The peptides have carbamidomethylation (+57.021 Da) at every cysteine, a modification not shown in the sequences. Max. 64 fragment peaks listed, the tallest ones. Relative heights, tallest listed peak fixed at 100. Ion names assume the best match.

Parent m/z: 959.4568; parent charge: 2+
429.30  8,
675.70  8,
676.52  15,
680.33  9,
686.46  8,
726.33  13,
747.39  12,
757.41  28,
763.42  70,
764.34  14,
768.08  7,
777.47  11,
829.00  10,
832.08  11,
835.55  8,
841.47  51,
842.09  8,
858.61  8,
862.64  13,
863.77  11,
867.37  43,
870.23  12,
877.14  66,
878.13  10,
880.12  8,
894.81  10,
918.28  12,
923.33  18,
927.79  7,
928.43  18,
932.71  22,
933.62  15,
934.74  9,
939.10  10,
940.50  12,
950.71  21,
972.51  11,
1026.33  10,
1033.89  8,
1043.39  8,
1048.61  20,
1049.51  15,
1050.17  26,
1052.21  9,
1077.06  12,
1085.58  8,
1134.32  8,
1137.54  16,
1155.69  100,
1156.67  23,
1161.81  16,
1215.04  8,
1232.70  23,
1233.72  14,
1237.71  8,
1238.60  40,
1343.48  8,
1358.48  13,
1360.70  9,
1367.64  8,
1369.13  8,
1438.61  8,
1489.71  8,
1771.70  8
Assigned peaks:
676.52 → y5
763.42 → y6 +S
862.64 → y7 +V
933.62 → y8 +A
1048.61 → y9 +D
1161.81 → y10 +I
1232.70 → y11 +A
1360.70 → y12 +Q
1489.71 → y13 +E
429.30 → b4
686.46 → b6 +EQ
757.41 → b7 +A
1155.69 → b11
950.71 → prec-H2O^2+
764.34 → y6 isotope
934.74 → y8 isotope
1049.51 → y9 isotope
1156.67 → b11 isotope
1233.72 → y11 isotope
Top hit: DEAIEQAIDAVSDDWLK (99%)
PTMs: none; Formula: C83H128N20O32; Theoretical neutral mass: 1916.9004 Da; Bond coverage: 9 of 16; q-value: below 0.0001; From protein: Phosphatidylglycerol lysyltransferase C-terminal domain-containing protein (B2M23_07955, A0AAC9QYQ5); Observed mass: 1916.899 Da

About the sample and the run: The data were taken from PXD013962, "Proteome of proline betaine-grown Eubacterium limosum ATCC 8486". The sample comes from Eubacterium limosum. Sample conditions: strain: ATCC 8486; material: cells; medium: defined medium with 50 mM proline betaine; treatment: growth substrate proline betaine. Cleavage enzyme: trypsin. Run on Orbitrap Fusion. The fragment scans are low resolution (about ±0.5 m/z).